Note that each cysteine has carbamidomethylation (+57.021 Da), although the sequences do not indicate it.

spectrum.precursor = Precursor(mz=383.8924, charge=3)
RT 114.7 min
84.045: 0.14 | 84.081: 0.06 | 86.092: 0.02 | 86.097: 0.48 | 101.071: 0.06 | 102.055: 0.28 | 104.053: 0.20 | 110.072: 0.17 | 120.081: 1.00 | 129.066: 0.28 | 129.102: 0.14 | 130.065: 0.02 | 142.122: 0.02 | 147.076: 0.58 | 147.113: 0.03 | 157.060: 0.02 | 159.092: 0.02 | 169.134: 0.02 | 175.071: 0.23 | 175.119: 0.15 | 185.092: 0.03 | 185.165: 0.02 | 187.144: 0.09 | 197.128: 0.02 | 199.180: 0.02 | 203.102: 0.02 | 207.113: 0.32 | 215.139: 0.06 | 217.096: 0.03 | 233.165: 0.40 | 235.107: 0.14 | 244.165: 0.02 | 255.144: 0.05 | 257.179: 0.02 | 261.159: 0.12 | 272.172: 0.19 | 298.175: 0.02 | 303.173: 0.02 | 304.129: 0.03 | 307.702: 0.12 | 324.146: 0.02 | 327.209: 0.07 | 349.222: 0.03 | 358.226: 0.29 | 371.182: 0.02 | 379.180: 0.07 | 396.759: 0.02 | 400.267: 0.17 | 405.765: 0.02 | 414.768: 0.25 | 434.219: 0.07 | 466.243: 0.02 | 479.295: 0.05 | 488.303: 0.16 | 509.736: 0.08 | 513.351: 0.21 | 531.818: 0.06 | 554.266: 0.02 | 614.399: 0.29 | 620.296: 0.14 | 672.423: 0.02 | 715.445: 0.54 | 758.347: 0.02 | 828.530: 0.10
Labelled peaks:
84.081	K-NH3 immonium
86.097	L/I immonium
120.081	F immonium
147.076	a2
157.060	b2-H2O
175.071	b2
175.119	y1
185.092	int. TT-H2O
187.144	int. LT-CO
197.128	int. LT-H2O
203.102	int. TT
207.113	int. SF-CO
215.139	int. LT
217.096	int. SF-H2O
233.165	int. FL-CO
235.107	int. SF
255.144	y2-NH3
257.179	y4++
261.159	int. FL
272.172	y2
304.129	b3-H2O
307.702	y5++
349.222	y6-H2O++
358.226	y6++
400.267	y3
405.765	y7-H2O++
414.768	y7++
479.295	y8-H2O++
488.303	y8++
513.351	y4
531.818	y9++
614.399	y5
715.445	y6
828.530	y7
Interpretation: SSFLTTLKPR - 0.99
Formula: C52H88N14O15
Mass error: +0.0 ppm
Source protein: Gamma-interferon-inducible protein 16 (IFI16, Q16666)
Observed mass: 1148.655 Da
Residues whose order the peaks leave open: none

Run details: The sample was taken from Homo sapiens. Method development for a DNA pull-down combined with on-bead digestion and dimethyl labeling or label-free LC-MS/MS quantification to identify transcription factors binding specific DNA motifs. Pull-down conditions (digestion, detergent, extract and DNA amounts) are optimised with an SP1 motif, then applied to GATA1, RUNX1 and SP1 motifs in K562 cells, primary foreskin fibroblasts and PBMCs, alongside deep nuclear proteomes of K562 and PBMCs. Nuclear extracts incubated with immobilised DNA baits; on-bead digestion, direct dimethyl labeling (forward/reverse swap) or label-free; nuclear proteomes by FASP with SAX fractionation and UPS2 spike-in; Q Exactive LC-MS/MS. Recorded for this sample: material: peripheral blood mononuclear cell nuclear extract; treatment: none (nuclear proteome); extract: nuclear extract, FASP digest; method: label-free, SAX fractionation; fraction: SAX pH 11. MS2 fragmentation method: HCD.